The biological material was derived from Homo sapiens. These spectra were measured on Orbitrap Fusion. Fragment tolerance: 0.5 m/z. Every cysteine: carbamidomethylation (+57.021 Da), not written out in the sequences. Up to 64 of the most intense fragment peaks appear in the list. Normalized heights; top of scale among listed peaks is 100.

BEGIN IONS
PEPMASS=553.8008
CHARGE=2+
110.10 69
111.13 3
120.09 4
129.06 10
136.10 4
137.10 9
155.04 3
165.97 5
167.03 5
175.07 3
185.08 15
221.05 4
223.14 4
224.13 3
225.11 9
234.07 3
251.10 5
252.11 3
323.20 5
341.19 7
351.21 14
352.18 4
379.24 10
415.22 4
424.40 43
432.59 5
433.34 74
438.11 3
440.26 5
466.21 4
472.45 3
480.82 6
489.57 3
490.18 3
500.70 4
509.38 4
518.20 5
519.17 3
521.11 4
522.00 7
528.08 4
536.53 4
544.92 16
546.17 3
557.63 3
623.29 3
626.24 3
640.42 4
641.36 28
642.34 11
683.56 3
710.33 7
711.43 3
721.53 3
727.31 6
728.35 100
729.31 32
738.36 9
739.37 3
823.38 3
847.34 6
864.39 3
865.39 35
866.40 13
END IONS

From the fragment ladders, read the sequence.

Since the precursor at m/z 553.8008 has charge 2+, its neutral mass is 1105.587 Da.

y ladder as read from the C-terminus, with water plus a proton (19.018) as the base:
y ion 185.08: +166.06 = a gap, not read here
y ion 341.19: +156.11 = a gap that may be R, or G + V (this step gives no order)
y ion 440.26: +99.07 = V
y ion 641.36: +201.10 = a gap that may be N + S (this step gives no order)
y ion 728.35: +86.99 = S
y ion 865.39: +137.04 = H
Step from the last y ion to MH+: 241.20 = a gap that may be K/Q + L/I (this step gives no order)

From the N-terminus, the b series, with one proton (1.007) as its origin:
b ion 129.06: +128.05 = a gap that may be K/Q, or A + G (this step gives no order)
b ion 379.24: +250.18 = a gap that may be H + L/I, or S + Y (this step gives no order)
b ion 466.21: +86.97 = S
b ion 823.38: +357.17 = a gap, not read here
End of the b ladder to MH+ - H2O: 265.20 = a gap that may be H + K/Q (this step gives no order)

Between the cleavages of b 129.06 and y 865.39, by the precursor mass: 113.15 = L/I
Between the cleavages of b 823.38 and y 341.19, by the precursor mass: 56.97 = G
Between the cleavages of b 823.38 and y 185.08, by the precursor mass: 99.14 = V

Reading, N- to C-terminus: [128.05]LHS[201.10]VGV[166.06] (unresolved stretches are given as masses). Read L as L or I.

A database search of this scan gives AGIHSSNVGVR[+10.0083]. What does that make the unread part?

128.05 = AG (calculated 128.059)
201.10 = SN (calculated 201.075)
166.06 = R[+10.0083] (calculated 166.109)
The peptide's calculated mass is 1105.587 Da.

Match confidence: 99%
Labelled peaks:
  110.10 H immonium
  129.06 b2
  185.08 y1
  225.11 b3-NH3 or b5-H2O^2
  323.20 y3-H2O
  341.19 y3
  351.21 a4
  379.24 b4
  424.40 y8-H2O^2
  433.34 y8^2
  440.26 y4
  466.21 b5
  544.92 parent-H2O^2
  623.29 y6-H2O
  641.36 y6
  642.34 y6 isotope
  710.33 y7-H2O
  728.35 y7
  729.31 y7 isotope
  738.36 a8
  823.38 b9
  847.34 y8-H2O
  865.39 y8
  866.40 y8 isotope